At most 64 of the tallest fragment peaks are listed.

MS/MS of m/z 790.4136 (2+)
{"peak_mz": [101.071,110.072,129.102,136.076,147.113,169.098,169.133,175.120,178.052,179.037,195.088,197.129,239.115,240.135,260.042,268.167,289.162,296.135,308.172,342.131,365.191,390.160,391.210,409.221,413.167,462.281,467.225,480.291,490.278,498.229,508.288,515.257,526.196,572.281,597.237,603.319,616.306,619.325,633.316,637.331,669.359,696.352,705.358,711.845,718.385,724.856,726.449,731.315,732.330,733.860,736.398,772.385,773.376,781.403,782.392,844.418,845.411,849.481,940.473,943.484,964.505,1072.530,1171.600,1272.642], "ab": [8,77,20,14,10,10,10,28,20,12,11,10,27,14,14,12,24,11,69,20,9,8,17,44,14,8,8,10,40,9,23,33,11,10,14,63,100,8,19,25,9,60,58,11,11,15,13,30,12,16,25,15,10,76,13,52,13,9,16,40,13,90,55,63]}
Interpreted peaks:
110.072  immonium H
175.120  y1
195.088  int GH
239.115  int HT
289.162  y2
296.135  int GHT
308.172  b3
391.210  b4-18
409.221  b4
467.225  int HTVE
480.291  a5
490.278  b5-18
498.229  y4-17
508.288  b5
515.257  y4
616.306  y5
619.325  b6-18
637.331  b6
696.352  y12-18^2
705.358  y12^2
718.385  b7-18
724.856  y13-18^2
733.860  y13^2
736.398  b7
781.403  precursor-18^2
844.418  y7
849.481  b8
943.484  y8
964.505  b9
1072.530  y9
1171.600  y10
1272.642  y11
Top hit: IGHTVEVLDTPENR (prob. 0.99)
Modifications: none
Monoisotopic mass: 1578.8002 Da
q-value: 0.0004
Measured neutral mass: 1578.813 Da
Order not shown by the fragments: P11-E12

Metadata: Proteins were cut into peptides with trypsin. Fragment spectra were generated by HCD and measured on Q Exactive.